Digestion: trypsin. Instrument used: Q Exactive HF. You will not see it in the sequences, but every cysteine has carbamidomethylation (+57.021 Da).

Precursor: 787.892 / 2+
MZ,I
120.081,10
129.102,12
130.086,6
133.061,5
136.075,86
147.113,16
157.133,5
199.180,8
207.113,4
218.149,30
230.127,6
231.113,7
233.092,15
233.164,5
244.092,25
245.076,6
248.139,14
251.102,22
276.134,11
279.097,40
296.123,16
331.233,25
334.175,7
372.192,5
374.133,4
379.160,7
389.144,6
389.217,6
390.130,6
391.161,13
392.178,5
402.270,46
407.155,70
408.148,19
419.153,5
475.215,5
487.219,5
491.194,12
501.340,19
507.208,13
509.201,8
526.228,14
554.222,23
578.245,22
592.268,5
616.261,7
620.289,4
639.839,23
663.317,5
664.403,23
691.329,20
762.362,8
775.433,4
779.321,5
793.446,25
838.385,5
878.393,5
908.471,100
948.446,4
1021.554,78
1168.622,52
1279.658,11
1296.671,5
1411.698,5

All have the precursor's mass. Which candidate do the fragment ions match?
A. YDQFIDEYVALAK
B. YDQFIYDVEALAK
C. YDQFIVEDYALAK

A (YDQFIDEYVALAK). Matching the b and y ions to the spectrum gives 15 for A, 12 for B and 12 for C.

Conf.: 99%
Fragment annotation:
y1	147.11
y2	218.15
y3	331.23
y4	402.27
y5	501.34
y6	664.40
y7	793.45
y8	908.47
y9	1021.55
y10	1168.62
y11	1296.67
y12	1411.70
b2	279.10
b3	407.16
b4	554.22
y1-H2O	129.10
y1-NH3	130.09
y7-H2O	775.43
y11-NH3	1279.66
y11-H2O²⁺	639.84
b3-H2O	389.14
b3-NH3	390.13
a2	251.10
a3	379.16
a4	526.23
int. DQ	244.09
int. DE	245.08
int. QF-CO	248.14
int. QF	276.13
int. YVA	334.18
int. QFI	389.22
int. DQF	391.16
int. EYV	392.18
int. DEYV	507.21
imm(F)	120.08
imm(Y)	136.08